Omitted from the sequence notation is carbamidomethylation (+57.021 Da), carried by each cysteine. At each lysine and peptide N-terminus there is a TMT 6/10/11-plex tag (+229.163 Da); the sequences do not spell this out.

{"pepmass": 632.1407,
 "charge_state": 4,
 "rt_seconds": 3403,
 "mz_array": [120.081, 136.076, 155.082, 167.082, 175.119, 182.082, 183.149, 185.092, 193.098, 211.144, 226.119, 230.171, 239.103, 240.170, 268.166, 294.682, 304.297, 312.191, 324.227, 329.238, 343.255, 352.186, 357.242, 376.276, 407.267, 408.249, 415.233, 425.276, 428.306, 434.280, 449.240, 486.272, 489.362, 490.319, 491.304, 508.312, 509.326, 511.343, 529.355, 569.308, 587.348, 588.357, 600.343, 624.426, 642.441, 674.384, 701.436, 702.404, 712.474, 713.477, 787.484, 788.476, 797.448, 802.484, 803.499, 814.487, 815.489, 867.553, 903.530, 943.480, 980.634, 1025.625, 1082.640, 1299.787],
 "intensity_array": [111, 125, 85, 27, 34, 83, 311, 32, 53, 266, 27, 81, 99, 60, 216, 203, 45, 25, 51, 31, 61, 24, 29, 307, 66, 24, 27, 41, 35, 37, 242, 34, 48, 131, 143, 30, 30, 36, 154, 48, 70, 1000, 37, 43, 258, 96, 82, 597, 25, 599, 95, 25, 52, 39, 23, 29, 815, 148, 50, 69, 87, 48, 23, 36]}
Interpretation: VVTIAPGLFATPLLTTLPDK
Assignment confidence: 0.99
Modified residues: only the fixed ones
Formula: C114[13C]8H203N23[15N]2O31
Theoretical neutral mass: 2524.5286 Da
Mass error: +2.0 ppm
Intensity explained: 58%
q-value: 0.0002
Source protein: 3-hydroxyacyl-CoA dehydrogenase type-2 (Hsd17b10, O70351)
Observed mass: 2524.534 Da
Residues the ladder does not order: P6-G7, F9-T11, P12-L14
Peak annotations: 120.081: imm. F | 155.082: int. PG | 183.149: int. PL-CO | 211.144: int. PL | 226.119: int. APG | 230.171: tag ion | 268.166: int. PGL | 294.682: y3++ | 312.191: int. TPL | 324.227: int. PLL | 329.238: b1+ | 376.276: y1+ | 415.233: int. PGLF | 425.276: int. TPLL | 428.306: b2+ | 486.272: int. PGLFA | 491.304: y2+ | 511.343: b3-H2O+ | 529.355: b3+ | 588.357: y3+ | 624.426: b4-H2O+ | 642.441: b4+ | 701.436: y4+ | 713.477: b5+ | 802.484: y5+ | 867.553: b7+ | 903.530: y6+ | 980.634: b8+ | 1299.787: b11+

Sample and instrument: Sample: Rattus norvegicus. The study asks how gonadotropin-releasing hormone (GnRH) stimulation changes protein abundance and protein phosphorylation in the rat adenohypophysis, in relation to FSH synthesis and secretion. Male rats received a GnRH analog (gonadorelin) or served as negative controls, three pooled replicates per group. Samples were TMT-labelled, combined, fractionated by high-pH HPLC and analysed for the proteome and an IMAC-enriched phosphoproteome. The sample: material: adenohypophysis; multiplexed conditions: negative control and GnRH (gonadorelin) treated. Proteins were subjected to digestion with trypsin. Measured on Q Exactive HF (HCD).